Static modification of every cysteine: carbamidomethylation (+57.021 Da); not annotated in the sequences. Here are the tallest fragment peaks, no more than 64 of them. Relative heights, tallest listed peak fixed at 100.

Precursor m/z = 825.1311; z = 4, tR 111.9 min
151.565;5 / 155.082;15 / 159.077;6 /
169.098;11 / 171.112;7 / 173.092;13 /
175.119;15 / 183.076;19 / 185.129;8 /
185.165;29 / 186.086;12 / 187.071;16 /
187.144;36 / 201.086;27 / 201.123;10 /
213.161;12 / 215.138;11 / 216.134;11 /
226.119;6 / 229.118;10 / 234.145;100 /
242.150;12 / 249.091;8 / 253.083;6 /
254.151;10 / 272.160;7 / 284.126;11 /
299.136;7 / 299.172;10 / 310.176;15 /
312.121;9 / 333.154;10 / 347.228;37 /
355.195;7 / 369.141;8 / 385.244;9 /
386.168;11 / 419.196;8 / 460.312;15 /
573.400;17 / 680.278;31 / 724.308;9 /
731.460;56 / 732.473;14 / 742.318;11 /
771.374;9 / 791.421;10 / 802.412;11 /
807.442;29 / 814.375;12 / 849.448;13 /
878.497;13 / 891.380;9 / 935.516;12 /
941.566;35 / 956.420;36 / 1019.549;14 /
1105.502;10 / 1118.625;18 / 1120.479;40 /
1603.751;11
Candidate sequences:
1) EAESCDCLQGFQISHSLGGGTGAGM(+15.99)GTLLISK | 0.90
Formula: C136H221N39O50S3
Calculated mass: 3296.5112 Da
Matched intensity: 40%
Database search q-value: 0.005
Annotated peaks: 234.145 y(2), 731.460 y(7), 347.228 y(3), 201.086 b(2), 183.076 b(2)-H2O, 573.400 y(5), 460.312 y(4), 878.497 y(8), 173.092 a(2), 935.516 y(9), 186.086 int. GAG, 216.134 y(2)-H2O, 333.154 int. QGF, 254.151 int. GTL-H2O, 299.172 int. LQG, 312.121 b(3)-H2O, 385.244 int. GTLL, 419.196 int. M(+15.99)GTL, 272.160 int. GTL

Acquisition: Enzyme used for proteolysis: trypsin. MS2 spectra: HCD, acquired on Q Exactive.